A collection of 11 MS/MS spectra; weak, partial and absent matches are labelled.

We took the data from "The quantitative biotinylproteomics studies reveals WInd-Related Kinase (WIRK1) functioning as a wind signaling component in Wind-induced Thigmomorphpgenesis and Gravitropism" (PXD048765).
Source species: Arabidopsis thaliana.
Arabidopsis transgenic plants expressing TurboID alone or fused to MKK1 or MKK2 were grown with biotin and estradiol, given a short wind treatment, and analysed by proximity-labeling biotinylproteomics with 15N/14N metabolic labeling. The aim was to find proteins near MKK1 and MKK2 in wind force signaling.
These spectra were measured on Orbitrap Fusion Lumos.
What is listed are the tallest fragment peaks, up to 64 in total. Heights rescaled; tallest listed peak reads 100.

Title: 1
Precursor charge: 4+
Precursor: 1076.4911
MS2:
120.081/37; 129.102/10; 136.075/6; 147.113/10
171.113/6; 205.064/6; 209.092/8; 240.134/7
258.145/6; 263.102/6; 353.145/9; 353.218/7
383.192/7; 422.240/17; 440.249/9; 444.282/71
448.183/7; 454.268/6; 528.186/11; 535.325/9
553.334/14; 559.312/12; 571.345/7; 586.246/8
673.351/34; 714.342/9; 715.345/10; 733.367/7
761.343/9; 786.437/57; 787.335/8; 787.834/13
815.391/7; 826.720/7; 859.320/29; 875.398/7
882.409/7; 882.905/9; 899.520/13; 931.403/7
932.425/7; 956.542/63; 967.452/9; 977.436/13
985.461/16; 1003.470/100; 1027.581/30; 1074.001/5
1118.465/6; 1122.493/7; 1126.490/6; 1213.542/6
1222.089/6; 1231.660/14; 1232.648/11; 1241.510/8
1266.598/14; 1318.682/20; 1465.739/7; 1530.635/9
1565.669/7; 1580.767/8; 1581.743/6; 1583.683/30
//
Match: unidentified

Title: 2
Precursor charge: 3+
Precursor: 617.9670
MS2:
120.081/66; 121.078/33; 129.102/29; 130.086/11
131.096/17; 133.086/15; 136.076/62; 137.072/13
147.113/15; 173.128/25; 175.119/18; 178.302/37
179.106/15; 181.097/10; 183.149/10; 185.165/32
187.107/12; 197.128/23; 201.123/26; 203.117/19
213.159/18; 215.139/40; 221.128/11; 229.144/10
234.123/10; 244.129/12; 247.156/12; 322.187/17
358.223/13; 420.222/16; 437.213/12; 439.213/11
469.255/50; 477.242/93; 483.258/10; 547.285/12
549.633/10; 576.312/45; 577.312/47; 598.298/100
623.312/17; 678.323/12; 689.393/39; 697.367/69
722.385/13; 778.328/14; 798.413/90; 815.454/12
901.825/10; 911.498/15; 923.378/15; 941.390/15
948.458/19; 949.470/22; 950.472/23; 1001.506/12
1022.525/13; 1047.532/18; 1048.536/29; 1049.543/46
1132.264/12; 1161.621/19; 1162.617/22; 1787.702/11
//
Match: LVDM[Oxidation]ESSYLTVEFFR
Confidence: almost certain
Modified residues: oxidation on M4; Formula: C84H126N18O27S; Backbone bonds with an ion: 9 of 14; Source protein: Phragmoplastin DRP1C (DRP1C, Q8LF21); Protein positions: 480-494; Order not fixed by the main ion series: L1-V2, D3-S7
Labelled peaks: 598.298 is y4, 798.413 is y6, 697.367 is y5, 120.081 is imm(F), 136.076 is imm(Y), 469.255 is y3, 185.165 is a2, 175.119 is y1, 213.159 is b2, 322.187 is y2, 911.498 is y7, 941.390 is b8, 923.378 is b8-H2O, 778.328 is b7

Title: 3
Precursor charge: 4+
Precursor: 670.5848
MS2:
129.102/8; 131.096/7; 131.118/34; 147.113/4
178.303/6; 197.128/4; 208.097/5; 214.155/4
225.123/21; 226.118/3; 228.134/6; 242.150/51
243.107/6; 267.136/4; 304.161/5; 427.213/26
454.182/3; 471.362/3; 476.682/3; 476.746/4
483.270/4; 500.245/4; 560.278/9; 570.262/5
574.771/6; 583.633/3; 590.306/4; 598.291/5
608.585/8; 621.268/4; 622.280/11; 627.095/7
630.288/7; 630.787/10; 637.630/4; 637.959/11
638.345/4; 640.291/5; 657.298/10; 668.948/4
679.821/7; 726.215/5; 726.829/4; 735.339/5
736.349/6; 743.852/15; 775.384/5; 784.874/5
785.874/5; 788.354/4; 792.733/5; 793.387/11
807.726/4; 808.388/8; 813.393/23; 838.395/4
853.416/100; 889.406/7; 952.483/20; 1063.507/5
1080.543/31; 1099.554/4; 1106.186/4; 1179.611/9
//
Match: no reliable match

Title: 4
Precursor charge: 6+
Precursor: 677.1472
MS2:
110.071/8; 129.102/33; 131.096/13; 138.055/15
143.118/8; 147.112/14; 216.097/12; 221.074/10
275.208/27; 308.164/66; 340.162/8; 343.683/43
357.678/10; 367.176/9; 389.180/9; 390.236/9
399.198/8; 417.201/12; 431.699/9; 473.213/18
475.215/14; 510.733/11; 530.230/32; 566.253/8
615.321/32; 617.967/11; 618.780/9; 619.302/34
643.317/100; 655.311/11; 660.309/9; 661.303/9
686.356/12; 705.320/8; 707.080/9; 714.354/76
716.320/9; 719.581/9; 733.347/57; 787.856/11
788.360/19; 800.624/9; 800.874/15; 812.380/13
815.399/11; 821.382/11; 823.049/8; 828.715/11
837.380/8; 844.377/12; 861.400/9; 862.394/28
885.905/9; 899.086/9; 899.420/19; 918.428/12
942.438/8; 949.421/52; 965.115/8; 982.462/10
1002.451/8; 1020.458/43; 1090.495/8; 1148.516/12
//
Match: no peptide assigned

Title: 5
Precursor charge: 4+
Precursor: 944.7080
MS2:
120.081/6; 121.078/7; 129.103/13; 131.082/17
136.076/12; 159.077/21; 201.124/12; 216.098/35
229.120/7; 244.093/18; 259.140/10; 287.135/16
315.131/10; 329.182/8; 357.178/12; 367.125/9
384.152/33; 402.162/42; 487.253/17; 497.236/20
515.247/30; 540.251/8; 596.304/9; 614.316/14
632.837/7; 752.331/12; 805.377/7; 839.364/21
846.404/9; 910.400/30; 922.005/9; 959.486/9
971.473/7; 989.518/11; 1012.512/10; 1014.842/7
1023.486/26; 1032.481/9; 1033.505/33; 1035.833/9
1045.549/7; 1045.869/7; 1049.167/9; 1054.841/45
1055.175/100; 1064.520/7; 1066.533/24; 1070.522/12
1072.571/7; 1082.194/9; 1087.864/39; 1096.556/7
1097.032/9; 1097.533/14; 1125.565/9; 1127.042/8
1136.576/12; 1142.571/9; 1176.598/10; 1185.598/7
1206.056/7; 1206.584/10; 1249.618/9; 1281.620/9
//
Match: SAGADIVGSDDLIEQIKGGFM[Oxidation]EFDKLIASPDM[Oxidation]M[Oxidation]VK
Confidence: almost certain
Modified residues: oxidation on M21, oxidation on M32 and oxidation on M33; Formula: C163H263N39O57S3; Backbone bonds with an ion: 16 of 34; Source protein: Large ribosomal subunit protein uL1c (RPL1, Q9LY66); Protein positions: 197-231; Order not fixed by the main ion series: S1-A2, S9-I13, E14-K17, G18-D24, P30-D31, M32-K35
Labelled peaks: 1055.175 is y28 3+ M+1, 1054.841 is y28 3+, 402.162 is b5, 1087.864 is y29 3+, 216.098 is b3, 384.152 is b5-H2O, 910.400 is y8, 515.247 is b6, 1023.486 is y9, 159.077 is b2, 839.364 is y7, 497.236 is b6-H2O, 244.093 is int(GAD), 131.082 is a2, 487.253 is a6, 287.135 is b4, 614.316 is b7, 129.103 is y1-H2O, 1136.576 is y10, 201.124 is int(DI-CO), 357.178 is int(GADI), 752.331 is y6, 315.131 is int(AGAD), 259.140 is a4, 1206.584 is y33 3+, 1035.833 is y27 3+, 596.304 is b7-H2O, 959.486 is y9-CH4SO, 846.404 is y8-CH4SO, 1032.481 is y18 2+, 1249.618 is y22-CH4SO 2+, 1281.620 is y22 2+, 540.251 is y4, 229.120 is int(DI), 632.837 is y11 2+, 1072.571 is y10-CH4SO, 120.081 is imm(F)

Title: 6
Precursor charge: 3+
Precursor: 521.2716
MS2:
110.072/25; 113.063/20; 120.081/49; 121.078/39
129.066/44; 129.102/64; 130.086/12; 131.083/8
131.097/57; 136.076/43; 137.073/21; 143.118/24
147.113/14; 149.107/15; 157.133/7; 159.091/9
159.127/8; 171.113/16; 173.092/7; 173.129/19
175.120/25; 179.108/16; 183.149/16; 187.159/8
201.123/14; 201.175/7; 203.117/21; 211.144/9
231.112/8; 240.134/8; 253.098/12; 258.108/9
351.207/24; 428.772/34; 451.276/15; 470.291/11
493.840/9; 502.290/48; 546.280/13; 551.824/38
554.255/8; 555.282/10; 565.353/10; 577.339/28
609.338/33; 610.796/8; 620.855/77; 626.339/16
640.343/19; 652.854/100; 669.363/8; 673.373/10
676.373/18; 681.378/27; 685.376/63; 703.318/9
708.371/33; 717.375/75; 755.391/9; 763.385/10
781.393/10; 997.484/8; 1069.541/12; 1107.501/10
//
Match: GAESDVM[Oxidation]GLLLRER
Confidence: almost certain
Modified residues: oxidation on M7; Formula: C64H112N20O23S; Backbone bonds with an ion: 7 of 13; Source protein: ATP-dependent Clp protease proteolytic subunit 4, chloroplastic (CLPP4, Q94B60); Protein positions: 75-88; Order not fixed by the main ion series: G1-A2, G8-E13
Labelled peaks: 652.854 is y11 2+, 620.855 is y11-CH4SO 2+, 717.375 is y12 2+, 685.376 is y12-CH4SO 2+, 502.290 is y8 2+, 129.066 is b2, 551.824 is y9 2+, 428.772 is y7 2+, 609.338 is y10 2+, 708.371 is y12-H2O 2+, 577.339 is y10-CH4SO 2+, 175.120 is y1, 470.291 is y8-CH4SO 2+, 258.108 is b3

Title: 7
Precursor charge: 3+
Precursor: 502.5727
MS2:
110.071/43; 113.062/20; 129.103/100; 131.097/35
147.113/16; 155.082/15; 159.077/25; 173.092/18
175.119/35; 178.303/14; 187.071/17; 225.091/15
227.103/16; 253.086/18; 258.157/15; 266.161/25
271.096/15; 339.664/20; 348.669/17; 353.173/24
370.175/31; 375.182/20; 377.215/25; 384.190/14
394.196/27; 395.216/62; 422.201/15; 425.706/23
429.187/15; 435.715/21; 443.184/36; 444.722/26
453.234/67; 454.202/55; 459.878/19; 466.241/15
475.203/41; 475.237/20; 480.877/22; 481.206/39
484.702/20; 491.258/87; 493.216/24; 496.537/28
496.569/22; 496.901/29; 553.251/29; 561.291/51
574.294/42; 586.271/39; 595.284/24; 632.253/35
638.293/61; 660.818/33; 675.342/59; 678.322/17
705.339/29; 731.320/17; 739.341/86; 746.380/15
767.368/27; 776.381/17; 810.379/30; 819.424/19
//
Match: HKAEETATM[Oxidation]NTTR
Confidence: almost certain
Modified residues: oxidation on M9; Formula: C59H100N20O24S; Backbone bonds with an ion: 9 of 12; Source protein: Protein MODIFIER OF SNC1 1 (MOS1, Q9SB63); Protein positions: 862-874; Order not fixed by the main ion series: H1-K2, A3-E4
Labelled peaks: 491.258 is y4, 739.341 is y6, 638.293 is y5, 675.342 is y6-CH4SO, 110.071 is imm(H), 574.294 is y5-CH4SO, 175.119 is y1, 370.175 is y6 2+, 810.379 is y7, 496.901 is p-NH3 3+, 767.368 is b7, 266.161 is b2, 377.215 is y3, 595.284 is b5, 425.706 is b8-H2O 2+, 496.569 is p-H2O 3+, 339.664 is b6-H2O 2+, 375.182 is b7-H2O 2+, 348.669 is b6 2+, 678.322 is b6-H2O, 746.380 is y7-CH4SO, 258.157 is y2-H2O, 466.241 is b4, 384.190 is b7 2+

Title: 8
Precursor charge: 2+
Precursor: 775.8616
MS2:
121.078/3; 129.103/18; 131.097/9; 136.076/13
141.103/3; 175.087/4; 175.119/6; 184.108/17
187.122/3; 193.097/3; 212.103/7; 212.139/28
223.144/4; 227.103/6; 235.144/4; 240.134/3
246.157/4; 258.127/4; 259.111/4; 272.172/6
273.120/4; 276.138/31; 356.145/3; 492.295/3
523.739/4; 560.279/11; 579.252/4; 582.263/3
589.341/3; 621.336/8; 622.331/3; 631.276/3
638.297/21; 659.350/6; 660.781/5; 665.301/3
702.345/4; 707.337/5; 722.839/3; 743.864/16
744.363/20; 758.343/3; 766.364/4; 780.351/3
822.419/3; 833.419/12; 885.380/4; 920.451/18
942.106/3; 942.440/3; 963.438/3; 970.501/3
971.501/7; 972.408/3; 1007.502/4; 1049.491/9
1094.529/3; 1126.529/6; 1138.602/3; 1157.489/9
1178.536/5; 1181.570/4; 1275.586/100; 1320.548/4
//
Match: M[Oxidation]KPEESPDEAVFR
Confidence: almost certain
Modified residues: oxidation on M1; Formula: C66H103N17O24S; Backbone bonds with an ion: 9 of 12; Order not fixed by the main ion series: P7-D8, A10-F12
Labelled peaks: 1275.586 is y11, 276.138 is b2, 212.139 is b2-CH4SO, 638.297 is y11 2+, 744.363 is p-CH4SO 2+ M+1, 920.451 is y8, 743.864 is p-CH4SO 2+, 833.419 is y7, 1049.491 is y9, 621.336 is y5, 227.103 is int(PE), 175.119 is y1, 1178.536 is y10, 259.111 is b2-NH3, 702.345 is y12 2+, 258.127 is b2-H2O, 631.276 is b5, 492.295 is y4, 356.145 is int(PEE), 622.331 is y5 M+1

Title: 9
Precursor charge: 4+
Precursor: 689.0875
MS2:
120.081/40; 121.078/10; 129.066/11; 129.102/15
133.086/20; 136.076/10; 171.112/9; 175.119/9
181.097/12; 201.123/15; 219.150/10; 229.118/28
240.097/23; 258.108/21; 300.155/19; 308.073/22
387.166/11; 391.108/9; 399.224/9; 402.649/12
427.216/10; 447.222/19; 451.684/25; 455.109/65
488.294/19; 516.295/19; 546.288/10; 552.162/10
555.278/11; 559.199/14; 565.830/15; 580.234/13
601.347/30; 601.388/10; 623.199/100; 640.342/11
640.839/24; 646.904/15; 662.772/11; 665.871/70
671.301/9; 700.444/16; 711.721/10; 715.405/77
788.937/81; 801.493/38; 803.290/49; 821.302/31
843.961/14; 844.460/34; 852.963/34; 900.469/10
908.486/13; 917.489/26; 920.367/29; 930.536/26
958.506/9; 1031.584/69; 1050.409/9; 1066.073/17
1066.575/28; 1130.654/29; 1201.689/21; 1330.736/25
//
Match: M[Oxidation]C[Carbamidomethyl]M[Oxidation]PAPTVEQFVEAVTETVLANKR
Confidence: almost certain
Modified residues: oxidation on M1, carbamidomethylation on C2 and oxidation on M3; Formula: C117H193N31O39S3; Backbone bonds with an ion: 18 of 23; Source protein: Branched-chain-amino-acid aminotransferase 3, chloroplastic (BCAT3, Q9M401); Protein positions: 165-188; Order not fixed by the main ion series: M1-C2, P6-T7, V19-L20, A21-K23
Labelled peaks: 623.199 is b5, 788.937 is y14 2+, 715.405 is y13 2+, 665.871 is y12 2+, 1031.584 is y9, 455.109 is b3, 803.290 is b7-H2O, 120.081 is imm(F), 801.493 is y7, 844.460 is y15-NH3 2+, 852.963 is y15 2+, 821.302 is b7, 601.347 is y11 2+, 1130.654 is y10, 920.367 is b8, 229.118 is int(VE), 1066.575 is y19 2+ M+1, 930.536 is y8, 917.489 is y16 2+, 1330.736 is y12, 240.097 is int(EQ-H2O), 308.073 is b2, 1201.689 is y11, 258.108 is int(EQ), 516.295 is y9 2+, 300.155 is int(VEA), 488.294 is y4, 447.222 is int(FVEA), 1066.073 is y19 2+, 700.444 is y6, 201.123 is int(TV), 565.830 is y10 2+, 559.199 is b5-CH4SO, 843.961 is y15-H2O 2+, 908.486 is y16-H2O 2+, 555.278 is int(PTVEQ), 552.162 is b4, 427.216 is int(PTVE), 171.112 is int(AV), 391.108 is b3-CH4SO, 175.119 is y1, 958.506 is y17-NH3 2+, 399.224 is int(VEAV)

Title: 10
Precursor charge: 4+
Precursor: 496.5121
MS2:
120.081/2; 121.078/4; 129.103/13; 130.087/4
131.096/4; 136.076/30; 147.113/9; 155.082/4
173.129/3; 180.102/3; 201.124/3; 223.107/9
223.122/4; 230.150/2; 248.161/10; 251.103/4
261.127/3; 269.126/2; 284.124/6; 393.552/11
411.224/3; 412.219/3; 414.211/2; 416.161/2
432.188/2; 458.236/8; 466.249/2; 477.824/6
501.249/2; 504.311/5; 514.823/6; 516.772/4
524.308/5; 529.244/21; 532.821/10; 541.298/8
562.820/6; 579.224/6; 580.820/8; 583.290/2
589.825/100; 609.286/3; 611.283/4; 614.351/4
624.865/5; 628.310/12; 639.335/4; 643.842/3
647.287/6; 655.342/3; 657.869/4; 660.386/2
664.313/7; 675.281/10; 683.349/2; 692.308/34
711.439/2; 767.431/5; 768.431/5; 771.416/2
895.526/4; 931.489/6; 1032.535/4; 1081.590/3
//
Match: IM[Oxidation]GPNYIPGEKKDLYTK
Confidence: almost certain
Modified residues: oxidation on M2; Formula: C90H143N21O27S; Backbone bonds with an ion: 12 of 16; Source protein: Elongation factor 2 (LOS1, Q9ASR1); Protein positions: 411-427; Order not fixed by the main ion series: I1-M2, G3-N5, G9-E10
Labelled peaks: 589.825 is y10 2+, 692.308 is b6, 136.076 is imm(Y), 529.244 is b5, 129.103 is y1-H2O, 628.310 is b6-CH4SO, 393.552 is y10 3+, 248.161 is y2, 675.281 is b6-NH3, 147.113 is y1, 580.820 is y10-H2O 2+, 541.298 is y9 2+, 664.313 is a6, 284.124 is int(PGE), 524.308 is y4, 767.431 is y6, 130.087 is y1-NH3, 639.335 is y5, 155.082 is int(GP), 895.526 is y7, 1081.590 is y9, 655.342 is int(PGEKKD), 412.219 is int(PGEK), 261.127 is b2, 411.224 is y3, 230.150 is y2-H2O, 432.188 is int(GPNY), 416.161 is int(M[Oxidation]GPN), 269.126 is int(GPN), 501.249 is a5

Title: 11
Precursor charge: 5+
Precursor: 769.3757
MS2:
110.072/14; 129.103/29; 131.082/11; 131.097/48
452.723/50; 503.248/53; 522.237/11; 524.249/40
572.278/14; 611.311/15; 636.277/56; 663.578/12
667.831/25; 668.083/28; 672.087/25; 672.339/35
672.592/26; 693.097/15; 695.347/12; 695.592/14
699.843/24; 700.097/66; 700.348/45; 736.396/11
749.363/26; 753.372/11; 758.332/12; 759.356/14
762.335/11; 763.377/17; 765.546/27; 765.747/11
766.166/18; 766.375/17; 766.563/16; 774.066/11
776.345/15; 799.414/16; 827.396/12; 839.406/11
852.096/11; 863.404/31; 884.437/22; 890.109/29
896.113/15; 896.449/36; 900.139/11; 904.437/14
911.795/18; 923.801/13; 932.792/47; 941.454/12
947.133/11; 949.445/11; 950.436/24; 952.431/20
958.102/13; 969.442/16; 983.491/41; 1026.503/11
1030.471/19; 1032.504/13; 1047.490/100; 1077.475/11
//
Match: no peptide assigned